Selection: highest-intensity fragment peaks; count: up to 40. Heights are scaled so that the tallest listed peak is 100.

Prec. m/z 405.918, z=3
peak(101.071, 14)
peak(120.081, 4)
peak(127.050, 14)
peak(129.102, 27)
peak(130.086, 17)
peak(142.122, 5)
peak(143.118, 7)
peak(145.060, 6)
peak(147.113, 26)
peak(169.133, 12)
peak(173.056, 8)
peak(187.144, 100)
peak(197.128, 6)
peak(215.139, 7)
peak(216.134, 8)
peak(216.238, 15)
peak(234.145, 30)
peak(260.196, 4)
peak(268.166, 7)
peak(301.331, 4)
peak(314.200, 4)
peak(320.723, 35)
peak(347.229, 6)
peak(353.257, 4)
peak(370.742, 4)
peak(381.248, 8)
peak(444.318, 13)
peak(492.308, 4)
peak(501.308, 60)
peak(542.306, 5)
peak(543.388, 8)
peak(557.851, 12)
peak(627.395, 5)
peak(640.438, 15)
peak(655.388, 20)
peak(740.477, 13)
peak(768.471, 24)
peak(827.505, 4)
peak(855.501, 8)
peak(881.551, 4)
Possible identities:
#1 TLGQRLSLLSK (99%)
Modifications: none | Molecular formula: C53H98N16O16 | Intensity explained: 55% | Bonds covered: 5 of 10 | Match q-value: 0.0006 | Neutral mass: 1214.732 Da
Interpreted peaks: immonium Q at 101.071 | y(1)-H2O at 129.102 | y(1)-NH3 at 130.086 | y(1) at 147.113 | a(2) at 187.144 | b(2)-H2O at 197.128 | b(2) at 215.139 | y(2)-H2O at 216.134 | y(2) at 234.145 | y(3) at 347.229 | y(9)-H2O 2+ at 492.308 | y(9) 2+ at 501.308 | y(10) 2+ at 557.851

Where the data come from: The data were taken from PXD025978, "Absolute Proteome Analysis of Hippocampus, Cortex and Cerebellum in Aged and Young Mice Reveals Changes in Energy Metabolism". The specimen is from Mus musculus. Experimental condition: strain: C57BL/10J; extract: SDS lysate, MED FASP LysC and trypsin digest. Peptides were produced with trypsin as the protease. Acquisition: HCD on Q Exactive HF.